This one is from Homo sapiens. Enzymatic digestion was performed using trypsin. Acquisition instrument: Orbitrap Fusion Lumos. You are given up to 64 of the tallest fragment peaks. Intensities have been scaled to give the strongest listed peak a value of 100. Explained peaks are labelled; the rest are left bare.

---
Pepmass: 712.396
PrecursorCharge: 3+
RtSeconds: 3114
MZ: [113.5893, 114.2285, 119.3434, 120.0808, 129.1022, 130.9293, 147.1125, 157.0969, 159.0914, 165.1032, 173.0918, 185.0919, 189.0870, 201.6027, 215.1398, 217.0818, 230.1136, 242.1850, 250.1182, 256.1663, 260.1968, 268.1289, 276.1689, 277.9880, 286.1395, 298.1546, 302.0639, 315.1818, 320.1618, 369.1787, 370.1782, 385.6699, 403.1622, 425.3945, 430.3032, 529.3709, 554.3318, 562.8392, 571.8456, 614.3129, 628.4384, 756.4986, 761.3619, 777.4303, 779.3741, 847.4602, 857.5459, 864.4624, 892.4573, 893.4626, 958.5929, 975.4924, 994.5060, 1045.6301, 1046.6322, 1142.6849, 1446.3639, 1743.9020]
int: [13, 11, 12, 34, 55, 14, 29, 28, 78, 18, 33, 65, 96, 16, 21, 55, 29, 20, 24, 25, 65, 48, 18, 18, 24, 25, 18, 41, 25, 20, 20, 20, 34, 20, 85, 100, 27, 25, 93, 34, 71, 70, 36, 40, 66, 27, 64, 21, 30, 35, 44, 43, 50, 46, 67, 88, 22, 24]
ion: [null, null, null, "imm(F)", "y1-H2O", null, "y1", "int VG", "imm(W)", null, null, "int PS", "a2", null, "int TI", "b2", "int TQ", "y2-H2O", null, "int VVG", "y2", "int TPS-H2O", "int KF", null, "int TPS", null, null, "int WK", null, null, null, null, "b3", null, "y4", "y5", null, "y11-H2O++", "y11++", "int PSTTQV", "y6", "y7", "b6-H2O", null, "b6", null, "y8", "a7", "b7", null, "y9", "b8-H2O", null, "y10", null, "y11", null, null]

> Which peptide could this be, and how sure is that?
1. SEWKFTITPSTTQVVGILK [0.99]